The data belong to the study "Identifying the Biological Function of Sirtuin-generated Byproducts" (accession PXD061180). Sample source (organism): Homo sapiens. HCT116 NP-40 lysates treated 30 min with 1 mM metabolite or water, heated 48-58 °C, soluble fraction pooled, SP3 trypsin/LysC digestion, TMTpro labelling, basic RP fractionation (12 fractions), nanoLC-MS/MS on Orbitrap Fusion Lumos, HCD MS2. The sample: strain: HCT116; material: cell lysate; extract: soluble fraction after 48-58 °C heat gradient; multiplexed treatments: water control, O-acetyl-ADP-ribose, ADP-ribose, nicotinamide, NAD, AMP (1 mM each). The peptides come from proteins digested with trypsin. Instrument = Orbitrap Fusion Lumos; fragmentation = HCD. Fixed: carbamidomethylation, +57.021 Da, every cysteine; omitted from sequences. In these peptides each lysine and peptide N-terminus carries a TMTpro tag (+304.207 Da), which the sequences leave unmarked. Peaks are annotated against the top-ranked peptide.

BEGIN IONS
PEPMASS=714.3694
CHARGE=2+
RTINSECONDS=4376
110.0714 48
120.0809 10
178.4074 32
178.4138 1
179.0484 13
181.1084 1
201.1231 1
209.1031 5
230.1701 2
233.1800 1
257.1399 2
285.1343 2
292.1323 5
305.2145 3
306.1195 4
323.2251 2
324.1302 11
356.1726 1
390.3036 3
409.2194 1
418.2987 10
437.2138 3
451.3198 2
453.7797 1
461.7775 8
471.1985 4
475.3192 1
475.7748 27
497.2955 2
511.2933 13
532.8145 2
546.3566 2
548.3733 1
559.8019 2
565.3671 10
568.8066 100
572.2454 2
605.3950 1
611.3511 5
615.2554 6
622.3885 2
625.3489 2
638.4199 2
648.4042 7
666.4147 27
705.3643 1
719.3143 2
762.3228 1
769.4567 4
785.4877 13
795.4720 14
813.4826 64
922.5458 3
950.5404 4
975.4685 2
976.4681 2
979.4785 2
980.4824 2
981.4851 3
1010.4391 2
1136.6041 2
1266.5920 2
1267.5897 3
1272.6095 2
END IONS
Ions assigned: imm H 110.0714 | imm F 120.0809 | y1 179.0484 | internal HA-CO 181.1084 | internal HA 209.1031 | internal FH-CO 257.1399 | internal FH 285.1343 | y2 292.1323 | tag ion 305.2145 | internal HAD 324.1302 | internal FHA 356.1726 | a1 390.3036 | b1 418.2987 | internal HADI 437.2138 | internal FHAD 471.1985 | b5++ 475.7748 | b6++ 511.2933 | b7-H2O++ 559.8019 | b2 565.3671 | b7++ 568.8066 | y5 615.2554 | b8++ 625.3489 | a3 638.4199 | b3-H2O 648.4042 | b3 666.4147 | p-H2O++ 705.3643 | y6 762.3228 | a4 785.4877 | b4-H2O 795.4720 | b4 813.4826 | a5 922.5458 | b5 950.5404 | y8 1010.4391 | b7 1136.6041
Peptide matches:
  LFTFHADIC 99%
Calculated monoisotopic mass: 1426.7240 Da
Precursor error: +0.2 ppm
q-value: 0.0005
Species: Bos taurus
Measured neutral mass: 1426.724 Da